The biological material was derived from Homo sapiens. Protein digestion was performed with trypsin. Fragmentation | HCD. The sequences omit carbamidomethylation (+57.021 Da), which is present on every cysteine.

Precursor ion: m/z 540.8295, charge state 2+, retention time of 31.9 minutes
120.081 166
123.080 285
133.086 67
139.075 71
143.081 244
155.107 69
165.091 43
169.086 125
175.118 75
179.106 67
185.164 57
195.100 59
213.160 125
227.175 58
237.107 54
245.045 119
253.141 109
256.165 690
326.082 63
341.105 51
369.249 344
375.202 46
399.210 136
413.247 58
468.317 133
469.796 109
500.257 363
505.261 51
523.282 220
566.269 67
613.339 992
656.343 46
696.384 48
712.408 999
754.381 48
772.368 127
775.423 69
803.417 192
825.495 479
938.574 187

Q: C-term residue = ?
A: Arginine, i.e. R.

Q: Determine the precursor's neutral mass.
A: 1079.644 Da, obtained as 2 × (m/z − 1.00728).

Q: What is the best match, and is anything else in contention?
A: [+43.0058]-VLLVLTSHR (0.99)

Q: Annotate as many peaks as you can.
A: y6 = 712.408 | y5 = 613.339 | b2 = 256.165 | y7 = 825.495 | y4 = 500.257 | b3 = 369.249 | b1 = 143.081 | y8 = 938.574 | y3 = 399.210 | b4 = 468.317 | int LV = 213.160 | y8^2 = 469.796 | y1 = 175.118 | int LL = 227.175 | y7^2 = 413.247 | int LV-CO = 185.164

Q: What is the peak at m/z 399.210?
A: The signal at m/z 399.210 is annotated y3: the last 3 residues (SHR), charge 1+.